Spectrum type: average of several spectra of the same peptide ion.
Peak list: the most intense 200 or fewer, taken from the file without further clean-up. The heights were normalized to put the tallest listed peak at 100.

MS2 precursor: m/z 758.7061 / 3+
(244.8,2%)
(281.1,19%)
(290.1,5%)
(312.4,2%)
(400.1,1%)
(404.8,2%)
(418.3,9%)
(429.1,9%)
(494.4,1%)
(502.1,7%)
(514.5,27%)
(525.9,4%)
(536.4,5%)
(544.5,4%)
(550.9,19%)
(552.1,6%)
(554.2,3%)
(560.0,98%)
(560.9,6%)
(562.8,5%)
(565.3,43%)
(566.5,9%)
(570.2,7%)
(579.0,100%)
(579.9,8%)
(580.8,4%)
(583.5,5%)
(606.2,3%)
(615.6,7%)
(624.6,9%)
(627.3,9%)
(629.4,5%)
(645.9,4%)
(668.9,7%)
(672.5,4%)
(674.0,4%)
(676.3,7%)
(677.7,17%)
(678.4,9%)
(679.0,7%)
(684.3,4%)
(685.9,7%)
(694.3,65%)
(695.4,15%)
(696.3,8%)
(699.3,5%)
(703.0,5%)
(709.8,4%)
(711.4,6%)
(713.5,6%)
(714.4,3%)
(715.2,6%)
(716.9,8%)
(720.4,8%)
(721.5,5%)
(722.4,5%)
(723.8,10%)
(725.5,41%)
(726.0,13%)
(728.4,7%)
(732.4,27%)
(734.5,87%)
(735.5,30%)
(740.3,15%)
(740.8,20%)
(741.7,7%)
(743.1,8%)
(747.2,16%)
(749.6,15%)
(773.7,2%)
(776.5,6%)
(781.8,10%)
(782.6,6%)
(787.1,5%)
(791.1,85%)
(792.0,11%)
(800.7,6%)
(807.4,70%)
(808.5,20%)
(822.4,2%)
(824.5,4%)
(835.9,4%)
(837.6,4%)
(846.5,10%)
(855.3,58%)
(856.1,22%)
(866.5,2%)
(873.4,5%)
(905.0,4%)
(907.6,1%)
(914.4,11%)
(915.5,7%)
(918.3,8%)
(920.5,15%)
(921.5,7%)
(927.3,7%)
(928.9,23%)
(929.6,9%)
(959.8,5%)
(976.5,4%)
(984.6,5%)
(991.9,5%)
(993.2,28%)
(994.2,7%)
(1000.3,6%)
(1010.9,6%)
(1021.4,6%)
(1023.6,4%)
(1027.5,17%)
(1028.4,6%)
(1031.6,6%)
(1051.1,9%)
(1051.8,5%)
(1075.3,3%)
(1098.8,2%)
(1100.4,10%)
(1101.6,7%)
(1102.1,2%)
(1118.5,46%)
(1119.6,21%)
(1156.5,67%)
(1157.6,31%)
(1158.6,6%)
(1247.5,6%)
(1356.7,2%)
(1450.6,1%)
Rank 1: RPPDGFDEIEPTLIEFQDR (confidence 0.99)
Modifications: none; Molecular formula: C101H152N26O34; Explained intensity: 64%; Bond coverage: 11 of 18; Residues whose order the peaks leave open: R1-D4, G5-E8, D18-R19
Explained peaks:
290.1	y2
418.3	y3
514.5	b9++
550.9	y9-H2O++
560.0	y9++
565.3	y4
579.0	b10++
624.6	y10++
627.3	b11++
676.3	y5-H2O
677.7	b12++
694.3	y5
695.4	y5 iso1
725.5	b13-H2O++
734.5	b13++
781.8	b14-H2O++
791.1	b14++
807.4	y6
808.5	y6 iso1
846.5	b15-H2O++
855.3	b15++
905.0	y15++
914.4	b8
915.5	b8 iso1
920.5	y7
921.5	y7 iso1
928.9	b16++
993.2	b17++
1027.5	b9
1028.4	b9 iso1
1118.5	y9
1119.6	y9 iso1
1156.5	b10
1157.6	b10 iso1

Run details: The sample originates from Schizosaccharomyces pombe. Tandem mass spectra were obtained by CID. Low-resolution MS/MS; allow 0.5 m/z on fragment masses.